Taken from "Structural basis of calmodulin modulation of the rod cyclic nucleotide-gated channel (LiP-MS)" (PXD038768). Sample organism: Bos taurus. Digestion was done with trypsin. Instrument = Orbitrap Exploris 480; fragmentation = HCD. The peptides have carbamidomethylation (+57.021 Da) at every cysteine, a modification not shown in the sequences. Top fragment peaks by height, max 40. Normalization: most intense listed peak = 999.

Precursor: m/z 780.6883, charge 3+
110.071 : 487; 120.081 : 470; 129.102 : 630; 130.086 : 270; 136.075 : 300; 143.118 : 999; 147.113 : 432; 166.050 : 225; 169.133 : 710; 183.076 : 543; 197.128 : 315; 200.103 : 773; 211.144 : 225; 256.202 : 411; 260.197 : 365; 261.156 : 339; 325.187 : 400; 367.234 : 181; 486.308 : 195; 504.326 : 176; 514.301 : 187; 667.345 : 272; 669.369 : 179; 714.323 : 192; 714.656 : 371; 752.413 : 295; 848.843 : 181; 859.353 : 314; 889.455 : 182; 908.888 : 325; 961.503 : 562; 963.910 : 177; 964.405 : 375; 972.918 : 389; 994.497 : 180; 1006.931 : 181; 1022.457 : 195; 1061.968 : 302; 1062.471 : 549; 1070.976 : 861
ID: AQPVQVAEGSEPDSFWEALGGK plus a calcium ion in place of two protons (+37.947 Da), site not determined
Est. probability: 40%
Peak assignments: 120.08 -> immonium F, 129.10 -> y1-H2O+, 130.09 -> y1-NH3+, 147.11 -> y1+, 169.13 -> PV-CO internal, 183.08 -> b2-NH3+, 197.13 -> PV internal, 200.10 -> b2+, 261.16 -> y3+, 325.19 -> QPV internal, 714.32 -> y20+++, 714.66 -> y20+++ isotope, 859.35 -> y16++, 889.46 -> y8-H2O+, 908.89 -> y17++, 963.91 -> y18-H2O++, 964.41 -> y18-NH3++, 972.92 -> y18++, 994.50 -> y9+, 1022.46 -> y19++, 1061.97 -> y20-H2O++, 1062.47 -> y20-NH3++, 1070.98 -> y20++